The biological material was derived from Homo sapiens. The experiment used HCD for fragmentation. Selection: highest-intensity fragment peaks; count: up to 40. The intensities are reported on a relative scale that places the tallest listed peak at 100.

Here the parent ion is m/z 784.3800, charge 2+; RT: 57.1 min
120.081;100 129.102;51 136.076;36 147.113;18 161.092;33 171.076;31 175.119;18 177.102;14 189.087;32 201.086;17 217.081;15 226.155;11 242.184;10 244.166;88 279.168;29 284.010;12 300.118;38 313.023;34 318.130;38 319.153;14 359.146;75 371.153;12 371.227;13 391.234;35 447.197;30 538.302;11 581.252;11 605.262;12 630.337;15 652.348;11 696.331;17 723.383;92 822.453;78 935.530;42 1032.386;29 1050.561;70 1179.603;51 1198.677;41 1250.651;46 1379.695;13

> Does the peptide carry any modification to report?
No modification to report.

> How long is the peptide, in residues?
14 residues in total.

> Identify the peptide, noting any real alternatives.
TSEAEDLVANFFPK
Reliability: fairly confident, 90%

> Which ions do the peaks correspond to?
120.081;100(imm(F)) 129.102;51(y(1)-H2O) 136.076;36(unknown) 147.113;18(y(1)) 161.092;33(a(2)) 171.076;31(b(2)-H2O) 175.119;18(unknown) 177.102;14(unknown) 189.087;32(b(2)) 201.086;17(internal-EA) 217.081;15(internal-SE) 226.155;11(y(2)-H2O) 242.184;10(unknown) 244.166;88(y(2)) 279.168;29(unknown) 284.010;12(unknown) 300.118;38(b(3)-H2O) 313.023;34(unknown) 318.130;38(b(3)) 319.153;14(unknown) 359.146;75(unknown) 371.153;12(b(4)-H2O) 371.227;13(unknown) 391.234;35(y(3)) 447.197;30(unknown) 538.302;11(y(4)) 581.252;11(unknown) 605.262;12(unknown) 630.337;15(unknown) 652.348;11(y(5)) 696.331;17(unknown) 723.383;92(y(6)) 822.453;78(y(7)) 935.530;42(y(8)) 1032.386;29(unknown) 1050.561;70(y(9)) 1179.603;51(y(10)) 1198.677;41(unknown) 1250.651;46(y(11)) 1379.695;13(y(12))

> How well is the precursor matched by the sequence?
Taking 784.3856 as the calculated m/z, the error equals -7.1 ppm.

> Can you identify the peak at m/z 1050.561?
The signal at m/z 1050.561 is annotated y(9): the last 9 residues (DLVANFFPK), charge 1+.

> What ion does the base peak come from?
What appears at m/z 120.081 is imm(F), namely the immonium ion of phenylalanine.